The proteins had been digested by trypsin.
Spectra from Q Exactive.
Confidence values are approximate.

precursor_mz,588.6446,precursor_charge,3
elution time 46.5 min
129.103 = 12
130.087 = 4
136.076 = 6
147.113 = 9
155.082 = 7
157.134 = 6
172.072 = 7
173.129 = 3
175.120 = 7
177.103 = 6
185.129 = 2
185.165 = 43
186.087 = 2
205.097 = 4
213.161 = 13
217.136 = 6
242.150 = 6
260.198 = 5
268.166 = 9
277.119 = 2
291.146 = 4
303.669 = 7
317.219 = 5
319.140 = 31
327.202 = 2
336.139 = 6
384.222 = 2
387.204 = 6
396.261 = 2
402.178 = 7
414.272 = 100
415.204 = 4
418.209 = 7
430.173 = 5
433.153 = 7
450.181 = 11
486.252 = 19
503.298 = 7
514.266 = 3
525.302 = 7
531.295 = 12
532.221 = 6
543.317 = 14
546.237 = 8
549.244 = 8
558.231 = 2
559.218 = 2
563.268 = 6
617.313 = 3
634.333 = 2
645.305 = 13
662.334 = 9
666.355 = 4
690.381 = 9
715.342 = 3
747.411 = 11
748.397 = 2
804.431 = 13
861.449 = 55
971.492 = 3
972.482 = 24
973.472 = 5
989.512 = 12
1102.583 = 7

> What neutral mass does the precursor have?
Applying (m/z − 1.00728) × 3 yields 1762.912 Da.

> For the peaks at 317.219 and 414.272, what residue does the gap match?
The spacing of 97.053 matches proline (P), whose residue mass is 97.053.

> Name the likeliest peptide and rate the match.
VINGFMIQGGGFEPGLK (99%)

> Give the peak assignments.
* 147.113 = y1
* 260.198 = y2
* 317.219 = y3
* 414.272 = y4
* 543.317 = y5
* 690.381 = y6
* 747.411 = y7
* 804.431 = y8
* 861.449 = y9
* 989.512 = y10
* 1102.583 = y11
* 617.313 = y12^2
* 213.161 = b2
* 327.202 = b3
* 384.222 = b4
* 531.295 = b5
* 662.334 = b6
* 129.103 = y1-H2O
* 130.087 = y1-NH3
* 396.261 = y4-H2O
* 525.302 = y5-H2O
* 971.492 = y10-H2O
* 972.482 = y10-NH3
* 486.252 = y10-H2O^2
* 514.266 = b5-NH3
* 645.305 = b6-NH3
* 185.165 = a2
* 503.298 = a5
* 155.082 = int(PG)
* 172.072 = int(NG)
* 177.103 = int(GF-CO)
* 186.087 = int(QG)
* 205.097 = int(GF)
* 242.150 = int(IQ)
* 268.166 = int(PGL)
* 277.119 = int(FE)
* 319.140 = int(NGF)
* 336.139 = int(GFM)
* 450.181 = int(NGFM)